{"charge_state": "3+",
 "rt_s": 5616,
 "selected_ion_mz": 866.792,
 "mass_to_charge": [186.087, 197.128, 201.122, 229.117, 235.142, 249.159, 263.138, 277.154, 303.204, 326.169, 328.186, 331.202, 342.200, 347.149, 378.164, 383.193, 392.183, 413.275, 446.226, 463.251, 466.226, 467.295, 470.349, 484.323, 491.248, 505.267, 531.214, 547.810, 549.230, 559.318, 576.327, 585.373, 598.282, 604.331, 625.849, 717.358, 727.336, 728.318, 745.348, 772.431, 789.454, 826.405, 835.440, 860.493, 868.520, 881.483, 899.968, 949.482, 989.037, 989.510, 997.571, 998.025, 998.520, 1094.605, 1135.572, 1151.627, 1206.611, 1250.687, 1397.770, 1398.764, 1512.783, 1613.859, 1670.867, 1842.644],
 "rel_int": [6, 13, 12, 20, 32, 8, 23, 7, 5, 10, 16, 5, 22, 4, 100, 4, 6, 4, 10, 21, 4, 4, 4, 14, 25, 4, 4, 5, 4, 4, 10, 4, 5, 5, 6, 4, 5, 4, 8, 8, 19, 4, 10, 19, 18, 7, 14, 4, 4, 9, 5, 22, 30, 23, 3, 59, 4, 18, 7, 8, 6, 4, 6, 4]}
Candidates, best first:
#1 YVDLLPVEGTNFVGPHAGFTPLVR | 99%
Elemental formula: C122H184N30O33
Backbone bonds with an ion: 16 of 23
From protein: Threonine synthase (thrC, A0A0K2GD70)
Protein positions: 59-82
Protein's organism: Nitrospira moscoviensis
Measured neutral mass: 2597.354 Da
Fragment matches: [(484.323, "y4"), (585.373, "y5"), (789.454, "y7"), (860.493, "y8"), (997.571, "y9"), (1094.605, "y10"), (547.810, "y10++"), (1151.627, "y11"), (576.327, "y11++"), (1250.687, "y12"), (625.849, "y12++"), (1397.770, "y13"), (835.440, "y16++"), (899.968, "y17++"), (949.482, "y18++"), (998.025, "y19++"), (263.138, "b2"), (378.164, "b3"), (491.248, "b4"), (604.331, "b5"), (467.295, "y4-NH3"), (772.431, "y7-NH3"), (989.510, "y19-NH3++"), (235.142, "a2"), (463.251, "a4"), (197.128, "internal PV"), (201.122, "internal DL-CO"), (229.117, "internal DL"), (326.169, "internal PVE"), (328.186, "internal VDL"), (342.200, "internal DLL"), (383.193, "internal PVEG"), (598.282, "internal PVEGTN"), (998.520, "y19++ 13C"), (1398.764, "y13 13C")]

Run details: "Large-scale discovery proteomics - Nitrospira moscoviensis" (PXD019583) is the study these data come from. Species of origin: Nitrospira moscoviensis. Conditions of this sample: run type: fraction series; strain: M-1; genome: NZ_CP011801.1; material: cells; medium: NOB mineral salts medium with nitrite; setting: membrane bioreactor, steady state; extract: soluble protein fraction, high pH reversed-phase fractionated; fraction: high pH fraction 7. Digestion enzyme: trypsin. Acquired on Q Exactive.